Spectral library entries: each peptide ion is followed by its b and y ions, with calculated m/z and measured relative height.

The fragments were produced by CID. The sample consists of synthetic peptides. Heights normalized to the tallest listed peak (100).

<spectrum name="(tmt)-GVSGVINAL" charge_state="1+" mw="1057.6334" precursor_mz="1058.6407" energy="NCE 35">
<x>927.546 856.509 742.466 629.382 530.314 473.292 386.260</x>
<rel_int>100.0 72.0 63.0 66.0 23.0 11.0 10.0</rel_int>
<label>"b8" "b7" "b6" "b5" "b4" "b3" "b2"</label>
</spectrum>

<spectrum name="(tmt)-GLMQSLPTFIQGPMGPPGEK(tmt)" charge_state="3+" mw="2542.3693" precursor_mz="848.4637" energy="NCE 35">
<x>1787.939 1502.824 1445.802 1317.744 1226.640 1204.660 1129.100 1098.582 1057.591 1041.560 944.507 899.492 859.491 813.467 794.424 756.445 746.407 743.900 670.366 659.375 613.824 562.340 549.794 531.316 521.284 505.318 472.757 407.237 400.276 378.726 376.276</x>
<rel_int>3.0 6.0 8.0 7.0 4.0 6.0 2.0 11.0 3.0 14.0 2.0 1.0 28.0 28.0 5.0 100.0 5.0 9.0 3.0 25.0 13.0 11.0 15.0 1.0 23.0 4.0 1.0 3.0 1.0 40.0 9.0</rel_int>
<label>"b15" "b12" "b11" "b10" "y10" "b9" "y19 2+" "y9" "b8" "y8" "y7" "y15 2+" "b6" "y6" "y13 2+" "y5" "b5" "y12 2+" "y11 2+" "b4" "y10 2+" "y3" "y9 2+" "b3" "y8 2+" "y2" "y7 2+" "y6 2+" "b2" "y5 2+" "y1"</label>
</spectrum>

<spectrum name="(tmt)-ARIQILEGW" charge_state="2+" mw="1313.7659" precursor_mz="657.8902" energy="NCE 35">
<x>1110.683 1053.662 1014.573 924.619 811.535 698.451 617.329 570.393 555.845 527.335 504.245 462.813 457.308 406.271 391.161 349.729 301.207 262.119 205.097</x>
<rel_int>11.0 18.0 2.0 23.0 12.0 10.0 2.0 5.0 86.0 100.0 3.0 38.0 7.0 11.0 3.0 13.0 3.0 13.0 6.0</rel_int>
<label>"b8" "b7" "y8" "b6" "b5" "b4" "y5" "b3" "b8 2+" "b7 2+" "y4" "b6 2+" "b2" "b5 2+" "y3" "b4 2+" "b1" "y2" "y1"</label>
</spectrum>

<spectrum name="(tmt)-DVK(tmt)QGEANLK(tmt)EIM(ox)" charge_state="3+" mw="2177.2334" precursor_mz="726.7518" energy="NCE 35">
<x>950.559 917.529 886.038 707.409 650.867 593.845 558.327 345.197</x>
<rel_int>25.0 25.0 50.0 50.0 75.0 50.0 100.0 25.0</rel_int>
<label>"b11 2+" "y12 2+" "b10 2+" "b9 2+" "b8 2+" "b7 2+" "b6 2+" "b1"</label>
</spectrum>

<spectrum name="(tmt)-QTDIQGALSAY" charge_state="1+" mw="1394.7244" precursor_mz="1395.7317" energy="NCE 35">
<x>1214.658 1143.621 1056.589 1038.510 943.505 872.468 815.446 687.387 574.303 459.276</x>
<rel_int>51.0 61.0 100.0 4.0 91.0 36.0 47.0 27.0 62.0 4.0</rel_int>
<label>"b10" "b9" "b8" "y10" "b7" "b6" "b5" "b4" "b3" "b2"</label>
</spectrum>

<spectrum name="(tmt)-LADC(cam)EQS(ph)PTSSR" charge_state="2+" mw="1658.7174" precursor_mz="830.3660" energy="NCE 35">
<x>1485.613 1317.478 1246.441 1210.501 1131.414 1113.448 971.383 946.450 842.340 818.392 714.282 689.349 659.242 623.724 547.283 529.318 486.195 450.231 414.291 357.645 349.183 343.254 262.151</x>
<rel_int>7.0 7.0 5.0 2.0 13.0 7.0 2.0 8.0 3.0 9.0 15.0 10.0 11.0 8.0 100.0 91.0 2.0 2.0 7.0 4.0 5.0 19.0 5.0</rel_int>
<label>"b11" "y11" "y10" "b8" "y9" "b7" "y8" "b6" "y7" "b5" "y6" "b4" "y11 2+" "y10 2+" "y5" "b3" "y8 2+" "y4" "b2" "y6 2+" "y3" "b1" "y2"</label>
</spectrum>

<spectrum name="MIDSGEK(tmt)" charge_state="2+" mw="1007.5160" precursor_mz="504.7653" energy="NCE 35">
<x>877.483 764.399 649.372 633.255 562.340 447.191 439.245 382.703 376.276 360.159 245.132</x>
<rel_int>3.0 100.0 28.0 20.0 33.0 17.0 8.0 11.0 48.0 18.0 23.0</rel_int>
<label>"y6" "y5" "y4" "b6" "y3" "b4" "y6 2+" "y5 2+" "y1" "b3" "b2"</label>
</spectrum>

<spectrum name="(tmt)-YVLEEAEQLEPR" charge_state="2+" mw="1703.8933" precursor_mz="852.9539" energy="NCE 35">
<x>1530.789 1433.736 1312.674 1304.694 1213.606 1191.609 1100.522 1063.551 971.479 934.508 863.471 842.437 771.400 734.429 642.357 605.386 514.298 492.302 401.214 393.234 386.203 272.172</x>
<rel_int>4.0 100.0 52.0 31.0 64.0 36.0 42.0 61.0 36.0 29.0 37.0 41.0 9.0 49.0 45.0 32.0 6.0 43.0 5.0 45.0 2.0 44.0</rel_int>
<label>"b11" "b10" "y11" "b9" "y10" "b8" "y9" "b7" "y8" "b6" "b5" "y7" "y6" "b4" "y5" "b3" "y4" "b2" "y3" "b1" "y6 2+" "y2"</label>
</spectrum>

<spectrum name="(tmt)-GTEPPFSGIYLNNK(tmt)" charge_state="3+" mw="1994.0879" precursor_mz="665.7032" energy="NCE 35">
<x>1278.657 1137.646 1115.593 1002.509 945.488 880.509 858.456 854.959 804.435 739.914 717.446 711.387 691.388 642.861 614.335 604.362 569.327 525.811 517.282 497.300 490.319 440.758 388.239 376.276 359.226 302.684</x>
<rel_int>1.6 3.2 41.9 30.6 12.9 32.2 12.9 6.5 11.3 8.1 45.2 3.2 11.3 25.8 4.8 100.0 14.5 3.2 51.6 3.2 61.3 21.0 1.6 75.8 4.8 1.6</rel_int>
<label>"b10" "y8" "b9" "b8" "b7" "y5" "b6" "y13 2+" "y12 2+" "y11 2+" "y4" "b5" "y10 2+" "y9 2+" "b4" "y3" "y8 2+" "y7 2+" "b3" "y6 2+" "y2" "y5 2+" "b2" "y1" "y4 2+" "y3 2+"</label>
</spectrum>

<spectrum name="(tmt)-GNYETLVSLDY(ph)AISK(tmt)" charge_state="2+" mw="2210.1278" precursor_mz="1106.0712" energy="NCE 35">
<x>1835.867 1810.908 1748.835 1647.844 1635.750 1564.713 1518.802 1417.754 1321.684 1304.670 1206.657 1205.602 1118.570 1093.573 1006.541 1005.486 962.979 907.472 905.958 890.459 824.426 794.388 759.905 709.381 693.341 652.839 647.429 603.304 576.392 564.298 463.308 401.235 376.276</x>
<rel_int>14.0 5.0 10.0 5.0 8.0 6.0 18.0 17.0 45.0 35.0 40.0 75.0 13.0 22.0 100.0 42.0 19.0 50.0 9.0 51.0 10.0 33.0 9.0 2.0 21.0 8.0 22.0 7.0 10.0 9.0 23.0 8.0 60.0</rel_int>
<label>"b14" "y13" "b13" "y12" "b12" "b11" "y11" "y10" "b10" "y9" "b9" "y8" "y7" "b8" "b7" "y6" "y14 2+" "b6" "y13 2+" "y5" "y12 2+" "b5" "y11 2+" "y10 2+" "b4" "y9 2+" "y4" "y8 2+" "y3" "b3" "y2" "b2" "y1"</label>
</spectrum>

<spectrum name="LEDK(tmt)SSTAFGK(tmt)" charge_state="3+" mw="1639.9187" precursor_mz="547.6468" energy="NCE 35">
<x>1061.568 990.531 926.514 889.483 839.482 802.451 764.425 752.450 715.419 699.903 651.403 642.390 633.332 604.822 580.366 531.287 495.769 463.761 445.245 433.297 420.245 401.729 376.276 358.161 326.205 290.686 243.134</x>
<rel_int>2.0 1.0 2.0 8.0 4.0 7.0 3.0 21.0 6.0 14.0 39.0 5.0 8.0 37.0 98.0 41.0 9.0 2.0 10.0 100.0 17.0 5.0 27.0 9.0 2.0 6.0 5.0</rel_int>
<label>"b8" "b7" "y7" "b6" "y6" "b5" "y10 2+" "y5" "b4" "y9 2+" "y4" "y8 2+" "b10 2+" "b9 2+" "y3" "b8 2+" "b7 2+" "y7 2+" "b6 2+" "y2" "y6 2+" "b5 2+" "y1" "b3" "y4 2+" "y3 2+" "b2"</label>
</spectrum>

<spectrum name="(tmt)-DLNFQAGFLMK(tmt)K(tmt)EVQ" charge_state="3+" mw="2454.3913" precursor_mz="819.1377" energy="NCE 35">
<x>1537.918 1366.703 1333.828 1235.662 1220.744 1155.168 1122.578 1105.634 1089.703 1056.108 1041.113 999.566 975.510 942.544 918.488 869.010 862.484 847.451 804.981 769.462 740.952 732.445 719.393 667.418 610.875 572.324 545.355 458.281 345.197</x>
<rel_int>12.5 6.2 12.5 12.5 31.2 12.5 25.0 37.5 25.0 100.0 25.0 56.3 50.0 43.7 43.7 18.7 50.0 43.7 93.7 68.7 18.7 68.7 31.2 43.7 37.5 56.3 18.7 25.0 50.0</rel_int>
<label>"y9" "b10" "y7" "b9" "y6" "b14 2+" "b8" "b13 2+" "y5" "y14 2+" "b12 2+" "y13 2+" "b7" "y12 2+" "b6" "y11 2+" "b11 2+" "b5" "y10 2+" "y9 2+" "y8 2+" "y4" "b4" "y7 2+" "y6 2+" "b3" "y5 2+" "b2" "b1"</label>
</spectrum>

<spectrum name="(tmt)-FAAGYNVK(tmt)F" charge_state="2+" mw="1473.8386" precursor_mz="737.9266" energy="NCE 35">
<x>1098.615 1027.577 956.540 952.509 899.519 853.441 655.387 622.413 576.334 523.344 519.313 448.276 377.239</x>
<rel_int>35.0 32.0 40.0 17.0 11.0 18.0 100.0 11.0 20.0 31.0 30.0 33.0 30.0</rel_int>
<label>"y8" "y7" "y6" "b7" "y5" "b6" "b8 2+" "y3" "b4" "y2" "b3" "b2" "b1"</label>
</spectrum>